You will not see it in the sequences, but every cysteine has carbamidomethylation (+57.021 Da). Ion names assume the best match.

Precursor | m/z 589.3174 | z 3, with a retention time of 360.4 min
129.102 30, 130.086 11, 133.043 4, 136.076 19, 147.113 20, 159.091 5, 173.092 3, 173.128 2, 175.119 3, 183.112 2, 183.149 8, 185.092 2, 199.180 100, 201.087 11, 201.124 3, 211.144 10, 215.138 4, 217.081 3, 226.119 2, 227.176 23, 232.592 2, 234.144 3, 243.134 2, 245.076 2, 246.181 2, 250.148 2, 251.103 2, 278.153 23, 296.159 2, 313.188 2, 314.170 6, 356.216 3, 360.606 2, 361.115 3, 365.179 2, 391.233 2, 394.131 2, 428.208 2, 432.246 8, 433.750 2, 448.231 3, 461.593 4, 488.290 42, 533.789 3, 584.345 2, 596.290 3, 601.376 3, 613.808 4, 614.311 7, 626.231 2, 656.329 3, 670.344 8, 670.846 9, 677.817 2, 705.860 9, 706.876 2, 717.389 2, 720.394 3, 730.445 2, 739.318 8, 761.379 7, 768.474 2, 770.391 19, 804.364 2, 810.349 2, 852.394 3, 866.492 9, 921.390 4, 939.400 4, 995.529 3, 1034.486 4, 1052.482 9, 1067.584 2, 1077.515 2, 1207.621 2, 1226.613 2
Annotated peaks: y1 +K at 147.113 | y2 +M at 278.153 | y3 +L at 391.233 | y4 +P at 488.290 | y5 +I at 601.376 | y7 +HQ at 866.492 | y7++ at 433.750 | y8 +E at 995.529 | y9++ +A at 533.789 | y10 +C at 1226.613 | y10++ at 613.808 | y11++ +L at 670.344 | y12++ +A at 705.860 | y13++ +E at 770.391 | b2 +LI at 227.176 | b3 +E at 356.216 | y1-H2O at 129.102 | y1-NH3 at 130.086 | y5-NH3 at 584.345 | y13-H2O++ at 761.379 | a2 at 199.180 | int. EA-CO at 173.092 | int. IP-CO at 183.149 | int. EA at 201.087 | int. IP at 211.144 | int. IE-CO at 215.138 | int. IE at 243.134 | int. IEA-H2O at 296.159 | int. IEA at 314.170 | int. CAE at 361.115 | Imm-C(cam) at 133.043 | y11++ isotope at 670.846
Putative peptide: LIEALCAEHQIPLMK 0.99
PTMs: only the fixed ones | Formula: C78H132N20O22S2 | Precursor error: +2.1 ppm | Share of listed intensity explained: 72% | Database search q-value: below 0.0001 | Observed mass: 1764.930 Da | Order not shown by the fragments: H9-Q10

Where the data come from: The sample was sourced from Trichoplax sp. H2. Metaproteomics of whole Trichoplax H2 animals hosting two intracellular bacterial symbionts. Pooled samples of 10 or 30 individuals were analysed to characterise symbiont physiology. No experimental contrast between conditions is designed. Sample conditions: material: whole animals. Digestion: trypsin. These are HCD spectra acquired on Q Exactive.